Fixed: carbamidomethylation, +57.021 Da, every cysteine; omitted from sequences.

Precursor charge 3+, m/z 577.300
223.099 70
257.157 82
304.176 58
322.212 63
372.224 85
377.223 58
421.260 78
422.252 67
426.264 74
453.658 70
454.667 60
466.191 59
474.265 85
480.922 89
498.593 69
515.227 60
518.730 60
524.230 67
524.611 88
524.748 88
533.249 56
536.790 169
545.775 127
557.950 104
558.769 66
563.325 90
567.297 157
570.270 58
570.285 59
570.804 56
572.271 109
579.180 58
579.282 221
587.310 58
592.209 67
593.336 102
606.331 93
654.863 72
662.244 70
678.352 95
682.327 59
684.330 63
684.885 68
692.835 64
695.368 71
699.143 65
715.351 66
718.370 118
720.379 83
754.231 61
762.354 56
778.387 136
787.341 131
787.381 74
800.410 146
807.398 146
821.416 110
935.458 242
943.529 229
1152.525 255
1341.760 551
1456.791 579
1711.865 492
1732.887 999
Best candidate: ASDDRLEAERLEAVR [0.99]
Modified residues: none | Molecular formula: C70H120N24O27 | From protein: histidine kinase (CCNA_03675, A0A0H3CCT3) | Precursor neutral mass: 1728.878 Da
Annotation:
m/z 474.265: y4
m/z 372.224: y6(2+)
m/z 943.529: y8
m/z 536.790: y9(2+)
m/z 593.336: y10(2+)
m/z 1341.760: y11
m/z 1456.791: y12
m/z 524.611: y13(3+)
m/z 572.271: b10(2+)
m/z 778.387: b14(2+)
m/z 257.157: y2-NH3
m/z 720.379: y12-NH3(2+)
m/z 821.416: y14-NH3(2+)
m/z 684.330: b12-H2O(2+)
Probable second peptide in the scan: AM[+15.9949]QEDAAVFR [z=2] - y5 563.325, b6 662.244, y6 678.352, y7 807.398, y8 935.458

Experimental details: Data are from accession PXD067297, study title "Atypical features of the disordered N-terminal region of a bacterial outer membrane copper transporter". The specimen is from Caulobacter vibrioides NA1000. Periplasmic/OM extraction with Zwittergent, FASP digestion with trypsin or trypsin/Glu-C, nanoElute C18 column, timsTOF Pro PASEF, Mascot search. Sample conditions: strain: NA1000; medium: PYE. The proteins were cleaved with trypsin. Instrument | timsTOF Pro.